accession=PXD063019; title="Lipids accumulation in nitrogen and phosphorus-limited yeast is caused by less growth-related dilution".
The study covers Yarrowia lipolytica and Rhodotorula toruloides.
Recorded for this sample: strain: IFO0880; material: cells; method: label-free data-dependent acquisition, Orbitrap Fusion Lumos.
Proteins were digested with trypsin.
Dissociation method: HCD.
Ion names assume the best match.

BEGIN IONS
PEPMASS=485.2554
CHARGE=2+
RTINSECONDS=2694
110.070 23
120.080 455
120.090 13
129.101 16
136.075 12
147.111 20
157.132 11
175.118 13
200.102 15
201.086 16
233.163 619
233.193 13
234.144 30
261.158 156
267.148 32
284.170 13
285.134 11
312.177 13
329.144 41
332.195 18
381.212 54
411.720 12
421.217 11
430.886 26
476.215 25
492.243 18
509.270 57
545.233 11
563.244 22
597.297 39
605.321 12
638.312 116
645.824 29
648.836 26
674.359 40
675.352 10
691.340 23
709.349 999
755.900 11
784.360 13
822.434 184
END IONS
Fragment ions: 120.080 immonium F; 129.101 y1-H2O; 147.111 y1; 201.086 int. AE; 233.163 a2; 234.144 y2; 261.158 b2; 329.144 int. AEQ; 332.195 b3; 381.212 y3; 411.720 y7²⁺; 476.215 int. AEQF; 492.243 y4-NH3; 509.270 y4; 638.312 y5; 691.340 y6-H2O; 709.349 y6; 822.434 y7
Likeliest peptide: FLAEQFSK (prob. 0.99)
Mods: none; Molecular formula: C46H68N10O13; Monoisotopic mass: 968.4967 Da; Bond coverage: 7 of 7; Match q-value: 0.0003; Neutral mass: 968.496 Da